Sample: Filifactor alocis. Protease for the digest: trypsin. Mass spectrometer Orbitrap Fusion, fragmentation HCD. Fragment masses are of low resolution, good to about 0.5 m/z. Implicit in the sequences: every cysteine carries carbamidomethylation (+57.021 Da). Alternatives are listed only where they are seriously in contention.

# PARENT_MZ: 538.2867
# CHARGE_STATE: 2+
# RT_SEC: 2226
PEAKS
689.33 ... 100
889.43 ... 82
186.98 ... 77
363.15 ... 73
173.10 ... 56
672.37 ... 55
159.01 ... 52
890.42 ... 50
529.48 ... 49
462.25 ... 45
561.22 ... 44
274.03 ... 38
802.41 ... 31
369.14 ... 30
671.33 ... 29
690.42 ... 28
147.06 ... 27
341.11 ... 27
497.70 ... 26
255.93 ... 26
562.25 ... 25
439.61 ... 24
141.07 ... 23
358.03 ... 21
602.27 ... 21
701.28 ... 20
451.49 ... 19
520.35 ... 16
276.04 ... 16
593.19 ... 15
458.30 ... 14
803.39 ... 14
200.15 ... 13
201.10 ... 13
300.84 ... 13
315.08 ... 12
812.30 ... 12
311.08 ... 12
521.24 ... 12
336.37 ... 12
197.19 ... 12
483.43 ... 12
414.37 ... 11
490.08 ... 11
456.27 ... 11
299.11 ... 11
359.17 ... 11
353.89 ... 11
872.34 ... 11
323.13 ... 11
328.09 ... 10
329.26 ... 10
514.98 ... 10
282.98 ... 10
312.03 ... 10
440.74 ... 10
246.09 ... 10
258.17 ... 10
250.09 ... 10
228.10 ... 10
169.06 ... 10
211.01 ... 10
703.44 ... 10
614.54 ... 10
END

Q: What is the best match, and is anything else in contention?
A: GESIQVVSEK (almost certain)

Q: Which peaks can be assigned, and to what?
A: {"147.06": "y1", "276.04": "y2", "363.15": "y3", "462.25": "y4", "561.22": "y5", "689.33": "y6", "802.41": "y7", "889.43": "y8", "186.98": "b2", "274.03": "b3", "671.33": "y6-18", "169.06": "b2-18", "369.14": "b4-18", "159.01": "a2", "246.09": "a3", "529.48": "parent-18^2", "690.42": "y6 13C", "803.39": "y7 13C", "890.42": "y8 13C"}

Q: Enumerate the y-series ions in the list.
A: y1, y2, y3, y4, y5, y6, y7 and y8.

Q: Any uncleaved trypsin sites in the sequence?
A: None.

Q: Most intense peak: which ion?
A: For m/z 689.33, the assignment is y6: the last 6 residues (QVVSEK), charge 1+.